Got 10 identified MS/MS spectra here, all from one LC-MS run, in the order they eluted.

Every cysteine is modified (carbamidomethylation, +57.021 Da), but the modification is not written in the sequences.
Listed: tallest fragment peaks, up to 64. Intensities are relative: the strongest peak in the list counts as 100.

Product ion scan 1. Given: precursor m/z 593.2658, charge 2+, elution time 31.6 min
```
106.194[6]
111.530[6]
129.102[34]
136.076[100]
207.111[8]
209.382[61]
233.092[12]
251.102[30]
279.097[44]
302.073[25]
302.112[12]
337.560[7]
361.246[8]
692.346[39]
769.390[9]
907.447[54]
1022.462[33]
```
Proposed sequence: YDSQSEDTLK
Confidence in the match: probable, 90%
Elemental formula: C49H76N12O22
Backbone bonds with an ion: 4 of 9
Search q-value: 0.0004
Peak labels:
129.102 y1-H2O+
136.076 imm Y
251.102 a2+
279.097 b2+
361.246 y3+
692.346 y6+
1022.462 y9+

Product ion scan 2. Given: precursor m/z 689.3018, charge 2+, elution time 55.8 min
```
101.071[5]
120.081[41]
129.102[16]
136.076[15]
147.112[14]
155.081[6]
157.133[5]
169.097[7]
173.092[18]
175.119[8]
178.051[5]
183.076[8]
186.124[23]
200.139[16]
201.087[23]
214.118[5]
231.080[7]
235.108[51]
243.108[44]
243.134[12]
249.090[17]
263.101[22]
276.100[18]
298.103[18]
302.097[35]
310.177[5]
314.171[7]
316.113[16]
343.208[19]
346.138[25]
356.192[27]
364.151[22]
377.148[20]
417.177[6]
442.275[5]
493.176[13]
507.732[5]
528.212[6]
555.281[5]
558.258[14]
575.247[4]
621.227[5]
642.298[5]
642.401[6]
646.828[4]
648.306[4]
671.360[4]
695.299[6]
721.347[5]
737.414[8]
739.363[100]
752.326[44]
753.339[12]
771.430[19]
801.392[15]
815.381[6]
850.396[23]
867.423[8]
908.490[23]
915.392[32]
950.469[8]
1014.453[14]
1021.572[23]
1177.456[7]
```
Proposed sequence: DFTM[Oxidation]QPSGSTYK
Confidence in the match: secure, 99%
Elemental formula: C59H88N14O22S
Backbone bonds with an ion: 8 of 11
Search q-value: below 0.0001
Peak labels:
101.071 imm Q
120.081 imm F
129.102 y1-H2O+
136.076 imm Y
147.112 y1+
235.108 a2+
263.101 b2+
310.177 y2+
346.138 b3-H2O+
364.151 b3+
377.148 int TM[Oxidation]Q
493.176 b4-H2O+
507.732 y9++
555.281 y5+
558.258 y10++
575.247 b5-CH4SO+
621.227 b5-H2O+
642.298 y6+
721.347 y7-H2O+
739.363 y7+
850.396 y8-NH3+
867.423 y8+
1014.453 y9+
Apparently also in the isolation window: NQILHESIVPAR, 2+, precursor 688.89. Ions: y1+ 175.119, b2+ 243.108, y3+ 343.208, b3+ 356.192, y4+ 442.275, y8+ 908.490

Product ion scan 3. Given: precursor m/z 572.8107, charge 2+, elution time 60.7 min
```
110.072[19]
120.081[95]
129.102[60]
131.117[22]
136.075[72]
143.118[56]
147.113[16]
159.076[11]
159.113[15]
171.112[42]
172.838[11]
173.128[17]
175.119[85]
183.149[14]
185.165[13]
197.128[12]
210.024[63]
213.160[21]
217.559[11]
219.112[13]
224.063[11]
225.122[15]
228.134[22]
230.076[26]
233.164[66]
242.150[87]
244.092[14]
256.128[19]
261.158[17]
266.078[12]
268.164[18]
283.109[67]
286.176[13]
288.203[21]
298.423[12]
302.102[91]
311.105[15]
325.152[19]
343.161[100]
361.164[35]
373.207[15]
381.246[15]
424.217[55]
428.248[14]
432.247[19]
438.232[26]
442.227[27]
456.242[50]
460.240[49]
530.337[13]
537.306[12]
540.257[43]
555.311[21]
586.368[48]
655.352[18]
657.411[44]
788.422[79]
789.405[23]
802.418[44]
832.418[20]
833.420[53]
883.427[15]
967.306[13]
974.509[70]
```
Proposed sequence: VAGEMAAQVLR
Confidence in the match: secure, 99%
Elemental formula: C48H85N15O15S
Backbone bonds with an ion: 6 of 10
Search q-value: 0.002
Peak labels:
143.118 a2+
171.112 b2+
175.119 y1+
228.134 b3+
288.203 y2+
586.368 y5+
657.411 y6+
974.509 y9+

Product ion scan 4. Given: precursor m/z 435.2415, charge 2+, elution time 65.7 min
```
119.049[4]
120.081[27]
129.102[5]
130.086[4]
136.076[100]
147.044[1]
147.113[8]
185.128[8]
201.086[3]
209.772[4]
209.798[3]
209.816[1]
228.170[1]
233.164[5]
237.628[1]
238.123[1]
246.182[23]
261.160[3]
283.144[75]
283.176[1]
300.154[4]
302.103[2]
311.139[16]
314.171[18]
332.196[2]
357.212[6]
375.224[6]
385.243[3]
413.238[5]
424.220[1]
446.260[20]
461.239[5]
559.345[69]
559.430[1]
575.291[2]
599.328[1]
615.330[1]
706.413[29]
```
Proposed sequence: YFLAEVK
Confidence in the match: secure, 99%
Elemental formula: C43H64N8O11
Backbone bonds with an ion: 6 of 6
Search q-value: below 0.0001
Peak labels:
120.081 imm F
129.102 y1-H2O+
130.086 y1-NH3+
136.076 imm Y
147.113 y1+
185.128 int LA
201.086 int AE
228.170 y2-H2O+
233.164 int FL-CO
246.182 y2+
261.160 int FL
283.144 a2+
300.154 int AEV
311.139 b2+
314.171 int LAE
332.196 int FLA
357.212 y3-H2O+
375.224 y3+
413.238 int LAEV
424.220 b3+
446.260 y4+
461.239 int FLAE
559.345 y5+
706.413 y6+

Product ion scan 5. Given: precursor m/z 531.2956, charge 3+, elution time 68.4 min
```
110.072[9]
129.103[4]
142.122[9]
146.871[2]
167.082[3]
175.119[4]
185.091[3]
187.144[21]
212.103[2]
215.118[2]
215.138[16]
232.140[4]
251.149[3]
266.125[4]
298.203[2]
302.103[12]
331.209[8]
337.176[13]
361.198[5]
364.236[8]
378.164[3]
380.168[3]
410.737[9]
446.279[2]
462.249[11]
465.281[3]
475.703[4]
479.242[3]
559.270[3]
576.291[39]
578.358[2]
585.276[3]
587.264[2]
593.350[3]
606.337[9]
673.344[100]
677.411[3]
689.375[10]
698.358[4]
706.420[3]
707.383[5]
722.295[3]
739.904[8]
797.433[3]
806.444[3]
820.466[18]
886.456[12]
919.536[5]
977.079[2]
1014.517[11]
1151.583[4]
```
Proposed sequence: ITLIHQNVPNMVGR
Confidence in the match: secure, 99%
Elemental formula: C69H118N22O19S
Backbone bonds with an ion: 12 of 13
Peak labels:
110.072 imm H
175.119 y1+
187.144 a2+
212.103 int PN
215.138 b2+
232.140 y2+
251.149 int IH
266.125 int HQ
331.209 y3+
337.176 y6++
364.236 int LIH
380.168 int HQN
410.737 b7++
462.249 y4+
465.281 int TLIH
559.270 y5-NH3+
576.291 y5+
673.344 y6+
689.375 y12++
706.420 b6+
739.904 y13++
820.466 b7+
886.456 y8+
919.536 b8+
1014.517 y9+
1151.583 y10+

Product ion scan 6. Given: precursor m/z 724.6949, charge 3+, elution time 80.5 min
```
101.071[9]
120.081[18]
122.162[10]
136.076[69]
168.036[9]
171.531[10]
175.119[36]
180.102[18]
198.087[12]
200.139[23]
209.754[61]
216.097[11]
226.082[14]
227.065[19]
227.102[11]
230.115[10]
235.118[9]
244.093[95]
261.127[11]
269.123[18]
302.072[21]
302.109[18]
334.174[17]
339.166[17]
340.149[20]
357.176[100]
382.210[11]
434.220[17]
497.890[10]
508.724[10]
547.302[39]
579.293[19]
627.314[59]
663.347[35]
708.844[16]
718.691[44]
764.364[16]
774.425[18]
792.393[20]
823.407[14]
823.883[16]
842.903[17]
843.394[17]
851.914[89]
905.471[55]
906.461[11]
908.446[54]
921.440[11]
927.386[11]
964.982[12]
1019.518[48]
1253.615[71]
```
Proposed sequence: QDLLGTQYPHNMQVIVCR
Confidence in the match: secure, 99%
Elemental formula: C93H150N28O28S2
Backbone bonds with an ion: 12 of 17
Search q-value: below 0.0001
Peak labels:
101.071 a1+
136.076 imm Y
175.119 y1+
216.097 a2+
226.082 b2-H2O+
227.065 b2-NH3+
230.115 int TQ
235.118 int PH
244.093 b2+
339.166 b3-H2O+
340.149 b3-NH3+
357.176 b3+
434.220 y3+
547.302 y4+
627.314 y10++
708.844 y11++
718.691 precursor-H2O+++
764.364 y12-NH3++
774.425 y6+
823.407 y13++
842.903 y14-H2O++
843.394 y14-NH3++
851.914 y14++
905.471 y7+
908.446 y15++
964.982 y16++
1019.518 y8+
1253.615 y10+

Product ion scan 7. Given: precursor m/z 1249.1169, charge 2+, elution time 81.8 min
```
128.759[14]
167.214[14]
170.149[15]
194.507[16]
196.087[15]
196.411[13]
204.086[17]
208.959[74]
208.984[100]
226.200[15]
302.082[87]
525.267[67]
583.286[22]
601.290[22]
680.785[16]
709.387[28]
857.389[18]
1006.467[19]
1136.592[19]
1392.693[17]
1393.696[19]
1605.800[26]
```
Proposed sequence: ASNQSLQYNVQQADLQAINTYK
Confidence in the match: probable, 90%
Elemental formula: C107H169N31O38
Backbone bonds with an ion: 7 of 21
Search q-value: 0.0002
Peak labels:
525.267 y4+
583.286 b6-H2O+
601.290 b6+
709.387 y6+
1006.467 b9+
1136.592 y10+
1392.693 y12+
1393.696 y12+ M+1
1605.800 y14+

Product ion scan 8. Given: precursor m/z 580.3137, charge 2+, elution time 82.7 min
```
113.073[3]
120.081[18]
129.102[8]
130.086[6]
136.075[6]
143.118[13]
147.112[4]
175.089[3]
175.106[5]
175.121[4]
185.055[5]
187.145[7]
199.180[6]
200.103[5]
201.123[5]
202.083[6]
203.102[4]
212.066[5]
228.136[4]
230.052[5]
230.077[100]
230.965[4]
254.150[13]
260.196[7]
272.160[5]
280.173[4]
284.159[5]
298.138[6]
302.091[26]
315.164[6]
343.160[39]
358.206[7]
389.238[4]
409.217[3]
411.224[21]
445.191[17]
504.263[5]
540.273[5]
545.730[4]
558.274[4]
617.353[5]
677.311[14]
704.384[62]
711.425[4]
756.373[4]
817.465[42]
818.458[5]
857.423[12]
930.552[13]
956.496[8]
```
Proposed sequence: DNLISIDEIK
Confidence in the match: secure, 99%
Elemental formula: C50H86N12O19
Backbone bonds with an ion: 8 of 9
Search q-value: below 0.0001
Peak labels:
129.102 y1-H2O+
130.086 y1-NH3+
147.112 y1+
201.123 int IS
202.083 a2+
212.066 b2-H2O+
228.136 int NL
230.077 b2+
260.196 y2+
315.164 a3+
343.160 b3+
389.238 y3+
445.191 int SIDE
504.263 y4+
617.353 y5+
704.384 y6+
817.465 y7+
930.552 y8+

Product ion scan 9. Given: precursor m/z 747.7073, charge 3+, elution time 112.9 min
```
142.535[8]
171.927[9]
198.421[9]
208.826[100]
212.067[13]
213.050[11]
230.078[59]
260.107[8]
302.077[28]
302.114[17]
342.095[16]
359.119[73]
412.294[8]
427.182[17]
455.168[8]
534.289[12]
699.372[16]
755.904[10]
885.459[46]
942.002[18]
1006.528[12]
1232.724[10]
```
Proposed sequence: DNELMQITEDHSLVNELLK
Confidence in the match: probable, 90%
Elemental formula: C95H157N25O35S
Backbone bonds with an ion: 5 of 18
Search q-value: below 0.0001
Peak labels:
212.067 b2-H2O+
213.050 b2-NH3+
230.078 b2+
260.107 int MQ
342.095 b3-NH3+
359.119 b3+
455.168 b4-NH3+
699.372 y12++
755.904 y13++
885.459 y15++
942.002 y16++
1006.528 y17++

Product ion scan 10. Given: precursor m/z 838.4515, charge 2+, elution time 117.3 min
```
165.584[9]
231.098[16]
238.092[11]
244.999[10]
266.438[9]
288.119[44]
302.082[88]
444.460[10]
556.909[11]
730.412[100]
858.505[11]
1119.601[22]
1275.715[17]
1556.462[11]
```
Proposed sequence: TEGIGVEFIPPFLEK
Confidence in the match: probable, 90%
Elemental formula: C80H122N16O23
Backbone bonds with an ion: 5 of 14
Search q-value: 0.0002
Peak labels:
231.098 b2+
288.119 b3+
730.412 y6+
1119.601 y9+
1275.715 y11+

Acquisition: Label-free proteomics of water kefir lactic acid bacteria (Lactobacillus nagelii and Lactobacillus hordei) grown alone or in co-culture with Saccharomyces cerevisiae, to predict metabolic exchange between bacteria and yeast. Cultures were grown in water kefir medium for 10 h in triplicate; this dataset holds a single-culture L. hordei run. Sample details: organism: Liquorilactobacillus hordei; strain: TMW 1.1822; material: whole culture cells; treatment: none (single culture); time: 10 hour; medium: water kefir medium. Proteolytic enzyme: trypsin. The peptide ions were fragmented by HCD; the mass spectrometer was Q Exactive HF.